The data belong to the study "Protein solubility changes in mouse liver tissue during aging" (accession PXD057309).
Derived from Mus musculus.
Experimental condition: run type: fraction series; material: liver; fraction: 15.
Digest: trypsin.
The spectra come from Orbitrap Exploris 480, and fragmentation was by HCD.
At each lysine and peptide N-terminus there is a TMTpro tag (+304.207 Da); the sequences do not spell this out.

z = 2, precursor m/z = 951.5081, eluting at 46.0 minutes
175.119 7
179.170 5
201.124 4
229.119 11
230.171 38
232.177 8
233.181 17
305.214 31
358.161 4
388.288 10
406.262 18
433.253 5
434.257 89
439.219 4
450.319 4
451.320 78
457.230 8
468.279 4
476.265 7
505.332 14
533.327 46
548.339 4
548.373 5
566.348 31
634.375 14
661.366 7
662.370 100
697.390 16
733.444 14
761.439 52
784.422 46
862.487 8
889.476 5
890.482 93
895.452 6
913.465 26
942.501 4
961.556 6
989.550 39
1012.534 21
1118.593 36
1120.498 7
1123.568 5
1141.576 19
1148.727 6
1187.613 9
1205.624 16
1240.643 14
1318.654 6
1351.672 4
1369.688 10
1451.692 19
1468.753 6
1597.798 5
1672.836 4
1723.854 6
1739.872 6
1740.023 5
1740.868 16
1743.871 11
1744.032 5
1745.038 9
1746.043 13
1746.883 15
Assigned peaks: 201.124 is int. VE-CO | 229.119 is int. VE | 305.214 is intact tag | 358.161 is int. EVE | 406.262 is a1 | 434.257 is b1 | 451.320 is y1 | 457.230 is int. VEVE | 505.332 is a2 | 533.327 is b2 | 548.339 is y2-H2O | 566.348 is y2 | 634.375 is a3 | 662.370 is b3 | 697.390 is y3 | 733.444 is a4 | 761.439 is b4 | 784.422 is y4 | 862.487 is a5 | 890.482 is b5 | 895.452 is y5-H2O | 913.465 is y5 | 942.501 is parent-H2O^2 | 961.556 is a6 | 989.550 is b6 | 1012.534 is y6 | 1118.593 is b7 | 1123.568 is y7-H2O | 1141.576 is y7 | 1187.613 is b8-H2O | 1205.624 is b8 | 1240.643 is y8 | 1318.654 is b9-H2O | 1351.672 is y9-H2O | 1369.688 is y9 | 1451.692 is b10 | 1468.753 is y10
Possible sequences:
1. EVEVEVESMDK, probability 0.99
Mods: only the fixed ones; Formula: C69[13C]14H138N14[15N]4O29S; Monoisotopic mass: 1900.9949 Da; Share of listed intensity explained: 80%; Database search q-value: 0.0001; Protein match: Staphylococcal nuclease domain-containing protein 1 (Snd1, Q78PY7); Protein positions: 593-603; Species: Mus musculus